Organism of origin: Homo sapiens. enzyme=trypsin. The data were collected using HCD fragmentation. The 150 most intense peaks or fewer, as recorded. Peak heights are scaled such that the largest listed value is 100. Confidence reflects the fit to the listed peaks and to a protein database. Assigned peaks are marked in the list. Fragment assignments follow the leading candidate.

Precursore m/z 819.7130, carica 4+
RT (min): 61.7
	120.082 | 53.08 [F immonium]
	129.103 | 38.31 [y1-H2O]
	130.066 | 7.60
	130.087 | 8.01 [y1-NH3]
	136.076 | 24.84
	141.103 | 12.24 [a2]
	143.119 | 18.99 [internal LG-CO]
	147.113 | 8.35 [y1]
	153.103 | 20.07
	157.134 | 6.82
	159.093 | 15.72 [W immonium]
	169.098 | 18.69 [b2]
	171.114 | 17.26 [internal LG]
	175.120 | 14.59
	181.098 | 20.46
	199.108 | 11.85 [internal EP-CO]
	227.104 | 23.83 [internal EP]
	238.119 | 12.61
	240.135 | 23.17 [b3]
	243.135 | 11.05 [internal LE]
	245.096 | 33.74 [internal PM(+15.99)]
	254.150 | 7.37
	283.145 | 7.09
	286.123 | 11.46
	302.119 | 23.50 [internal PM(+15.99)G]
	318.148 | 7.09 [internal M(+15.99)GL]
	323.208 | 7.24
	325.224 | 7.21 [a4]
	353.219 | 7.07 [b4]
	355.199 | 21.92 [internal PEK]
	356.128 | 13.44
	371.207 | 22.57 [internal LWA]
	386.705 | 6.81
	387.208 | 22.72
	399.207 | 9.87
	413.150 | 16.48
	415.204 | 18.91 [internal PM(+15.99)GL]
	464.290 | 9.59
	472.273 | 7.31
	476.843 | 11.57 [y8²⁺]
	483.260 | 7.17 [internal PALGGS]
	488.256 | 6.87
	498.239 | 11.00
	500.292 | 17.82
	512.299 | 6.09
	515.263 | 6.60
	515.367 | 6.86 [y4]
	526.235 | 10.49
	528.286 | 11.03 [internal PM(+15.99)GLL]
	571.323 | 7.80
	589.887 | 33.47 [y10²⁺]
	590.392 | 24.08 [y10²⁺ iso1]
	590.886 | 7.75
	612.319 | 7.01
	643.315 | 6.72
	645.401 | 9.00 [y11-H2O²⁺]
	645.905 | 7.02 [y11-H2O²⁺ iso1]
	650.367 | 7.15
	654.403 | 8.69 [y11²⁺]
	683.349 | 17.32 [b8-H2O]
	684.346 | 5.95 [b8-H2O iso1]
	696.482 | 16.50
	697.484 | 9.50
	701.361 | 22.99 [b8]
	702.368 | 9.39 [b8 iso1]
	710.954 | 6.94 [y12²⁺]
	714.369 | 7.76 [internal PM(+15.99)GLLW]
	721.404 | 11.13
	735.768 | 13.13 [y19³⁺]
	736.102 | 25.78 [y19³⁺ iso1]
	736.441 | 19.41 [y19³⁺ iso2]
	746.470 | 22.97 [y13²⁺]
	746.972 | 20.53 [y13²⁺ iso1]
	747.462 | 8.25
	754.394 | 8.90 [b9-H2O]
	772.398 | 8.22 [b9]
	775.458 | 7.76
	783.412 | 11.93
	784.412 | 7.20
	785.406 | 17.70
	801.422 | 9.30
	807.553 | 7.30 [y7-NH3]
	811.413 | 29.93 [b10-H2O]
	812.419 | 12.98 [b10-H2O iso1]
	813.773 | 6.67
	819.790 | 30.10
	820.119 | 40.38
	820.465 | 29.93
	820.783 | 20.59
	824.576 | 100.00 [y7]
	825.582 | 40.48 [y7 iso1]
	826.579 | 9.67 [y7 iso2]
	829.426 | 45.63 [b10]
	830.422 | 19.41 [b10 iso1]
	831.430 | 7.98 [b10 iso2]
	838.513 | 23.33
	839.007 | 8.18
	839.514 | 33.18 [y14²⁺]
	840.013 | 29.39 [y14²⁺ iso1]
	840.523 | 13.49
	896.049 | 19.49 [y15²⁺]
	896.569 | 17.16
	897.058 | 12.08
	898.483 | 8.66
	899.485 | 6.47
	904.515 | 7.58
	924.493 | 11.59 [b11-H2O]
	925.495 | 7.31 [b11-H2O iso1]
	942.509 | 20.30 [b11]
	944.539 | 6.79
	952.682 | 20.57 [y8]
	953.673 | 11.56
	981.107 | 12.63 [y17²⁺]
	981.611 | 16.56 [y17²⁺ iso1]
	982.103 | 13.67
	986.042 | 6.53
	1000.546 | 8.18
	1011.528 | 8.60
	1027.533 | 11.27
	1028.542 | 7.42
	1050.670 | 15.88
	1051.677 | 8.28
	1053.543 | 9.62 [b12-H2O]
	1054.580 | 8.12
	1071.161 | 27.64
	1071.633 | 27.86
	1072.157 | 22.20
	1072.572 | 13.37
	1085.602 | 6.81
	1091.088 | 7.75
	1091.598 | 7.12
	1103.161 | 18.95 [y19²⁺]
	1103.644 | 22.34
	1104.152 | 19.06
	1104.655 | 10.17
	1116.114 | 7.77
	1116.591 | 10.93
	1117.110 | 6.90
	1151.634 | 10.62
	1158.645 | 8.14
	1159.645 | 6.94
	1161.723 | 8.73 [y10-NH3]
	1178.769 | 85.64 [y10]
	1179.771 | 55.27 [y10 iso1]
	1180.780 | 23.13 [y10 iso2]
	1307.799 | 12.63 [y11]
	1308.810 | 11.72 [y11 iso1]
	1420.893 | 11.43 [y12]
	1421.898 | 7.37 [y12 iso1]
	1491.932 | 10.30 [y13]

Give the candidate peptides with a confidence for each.
APALGGSFAGLEPM(+15.99)GLLWALEPEKPLVRLVK
Estimated probability: 98%

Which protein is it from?
Acyl-coenzyme A thioesterase 1 (ACOT1, Q86TX2), residues 65 to 95 (shared; other genes: 1).

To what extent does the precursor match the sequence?
Calc. m/z 819.7111, error +2.4 ppm.

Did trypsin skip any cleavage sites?
Yes: after R28 (1 in all).

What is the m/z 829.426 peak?
The ion b10 gives the peak at m/z 829.426; it corresponds to the first 10 residues (APALGGSFAG), charge 1+.